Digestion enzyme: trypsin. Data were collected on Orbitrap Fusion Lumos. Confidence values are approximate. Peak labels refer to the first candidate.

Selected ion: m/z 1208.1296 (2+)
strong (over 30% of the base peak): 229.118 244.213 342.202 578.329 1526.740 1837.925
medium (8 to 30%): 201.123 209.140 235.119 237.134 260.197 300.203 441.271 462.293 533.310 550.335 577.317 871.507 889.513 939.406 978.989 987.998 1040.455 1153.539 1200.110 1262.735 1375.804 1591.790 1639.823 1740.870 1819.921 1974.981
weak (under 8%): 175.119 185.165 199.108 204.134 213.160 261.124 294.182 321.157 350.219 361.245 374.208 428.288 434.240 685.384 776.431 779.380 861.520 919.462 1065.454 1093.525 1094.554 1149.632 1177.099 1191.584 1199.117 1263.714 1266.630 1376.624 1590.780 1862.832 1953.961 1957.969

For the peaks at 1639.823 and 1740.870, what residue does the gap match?
Measured gap 101.047 versus residue mass 101.048: a match to threonine (T).

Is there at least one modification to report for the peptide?
Yes, report carbamidomethylation on C14.

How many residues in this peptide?
Length: 21 residues.

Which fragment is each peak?
260.197 y2, 361.245 y3, 462.293 y4, 577.317 y5, 779.380 y7, 939.406 y8, 1040.455 y9, 1153.539 y10, 1266.630 y11, 1526.740 y13, 1639.823 y14, 1740.870 y15, 1837.925 y16, 919.462 y16++, 1974.981 y17, 987.998 y17++, 229.118 b2, 342.202 b3, 441.271 b4, 578.329 b5, 776.431 b7, 889.513 b8, 1149.632 b10, 1375.804 b12, 1953.961 b17, 1819.921 y16-H2O, 1957.969 y17-NH3, 978.989 y17-H2O++, 871.507 b8-H2O, 201.123 a2, 550.335 a5, 861.520 a8, 1199.117 precursor-H2O++, 185.165 internal IV-CO, 199.108 internal PT, 209.140 internal VH-CO, 213.160 internal IV, 235.119 internal HP, 237.134 internal VH, 261.124 internal PY, 350.219 internal IVH, 374.208 internal LPY

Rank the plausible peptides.
1. DIIVHPTLPYILTC[Carbamidomethyl]SDDTTIK - 99%